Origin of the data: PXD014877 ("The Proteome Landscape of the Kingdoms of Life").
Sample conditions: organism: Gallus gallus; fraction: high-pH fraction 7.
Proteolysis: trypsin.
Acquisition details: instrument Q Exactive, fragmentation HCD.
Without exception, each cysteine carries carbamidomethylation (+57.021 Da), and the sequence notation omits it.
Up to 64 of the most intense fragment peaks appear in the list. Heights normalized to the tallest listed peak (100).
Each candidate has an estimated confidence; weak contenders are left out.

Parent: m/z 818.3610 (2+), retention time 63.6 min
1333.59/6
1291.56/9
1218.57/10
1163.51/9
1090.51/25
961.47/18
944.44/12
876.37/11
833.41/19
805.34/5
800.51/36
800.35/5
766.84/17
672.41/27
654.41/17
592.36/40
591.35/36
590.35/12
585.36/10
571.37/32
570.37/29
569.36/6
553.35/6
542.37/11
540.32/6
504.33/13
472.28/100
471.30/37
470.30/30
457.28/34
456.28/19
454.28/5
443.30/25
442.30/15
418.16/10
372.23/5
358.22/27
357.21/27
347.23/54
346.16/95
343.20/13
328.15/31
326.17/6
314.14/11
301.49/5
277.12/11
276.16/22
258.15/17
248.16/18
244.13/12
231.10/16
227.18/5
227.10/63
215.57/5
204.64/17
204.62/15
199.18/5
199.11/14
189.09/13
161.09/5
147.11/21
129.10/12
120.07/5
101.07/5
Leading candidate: TSNDQEQ(deam)CSLPVEK
Confidence: toss-up
Other possibilities: none close
Fragment annotation: 472.28 y4 | 357.21 y3-18 | 1090.51 y9 | 276.16 y2 | 147.11 y1 | 961.47 y8 | 258.15 y2-18 | 189.09 b2 | 944.44 y8-17 | 129.10 y1-18 | 418.16 b4 | 1218.57 y10 | 585.36 y5 | 326.17 PVE internal | 1333.59 y11 | 101.07 Q immonium | 161.09 a2